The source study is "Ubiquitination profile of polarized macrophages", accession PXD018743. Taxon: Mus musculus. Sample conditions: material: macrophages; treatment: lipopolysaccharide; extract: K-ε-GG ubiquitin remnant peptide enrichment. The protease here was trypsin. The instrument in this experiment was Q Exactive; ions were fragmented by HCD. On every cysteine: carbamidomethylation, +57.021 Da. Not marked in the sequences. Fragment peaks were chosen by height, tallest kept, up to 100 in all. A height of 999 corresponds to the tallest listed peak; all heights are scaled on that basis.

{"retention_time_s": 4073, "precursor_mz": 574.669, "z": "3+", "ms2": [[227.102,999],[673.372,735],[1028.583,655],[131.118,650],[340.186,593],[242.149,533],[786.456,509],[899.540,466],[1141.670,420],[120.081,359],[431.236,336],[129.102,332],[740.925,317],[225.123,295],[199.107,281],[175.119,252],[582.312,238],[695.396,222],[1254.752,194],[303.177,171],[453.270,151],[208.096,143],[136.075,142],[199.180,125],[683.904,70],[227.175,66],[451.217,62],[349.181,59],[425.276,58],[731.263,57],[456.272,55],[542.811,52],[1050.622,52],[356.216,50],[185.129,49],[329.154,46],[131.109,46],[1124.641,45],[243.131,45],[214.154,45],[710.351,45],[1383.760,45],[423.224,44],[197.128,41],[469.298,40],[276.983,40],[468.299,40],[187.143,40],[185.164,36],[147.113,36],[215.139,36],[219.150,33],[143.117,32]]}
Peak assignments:
m/z 175.119: y1
m/z 303.177: y2
m/z 431.236: y3
m/z 673.372: y4
m/z 786.456: y5
m/z 899.540: y6
m/z 1028.583: y7
m/z 1141.670: y8
m/z 1254.752: y9
m/z 740.925: y11 2+
m/z 242.149: b2
m/z 1124.641: y8-NH3
m/z 225.123: b2-NH3
m/z 451.217: b4-NH3
m/z 214.154: a2
m/z 199.107: internal PE-CO
m/z 199.180: internal IL-CO
m/z 215.139: internal EI-CO
m/z 227.102: internal PE
m/z 227.175: internal IL
m/z 243.131: internal EI
m/z 340.186: internal PEI
m/z 356.216: internal EIL
m/z 453.270: internal PEIL
m/z 469.298: internal ILEL
m/z 582.312: internal PEILE
m/z 695.396: internal PEILEL
Assignment: IQPEILELIK(+114.04)QQR, probability 99%
Explained intensity: 75% | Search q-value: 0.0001 | Measured neutral mass: 1720.985 Da | Order taken from the database: I1-Q2, P3-E4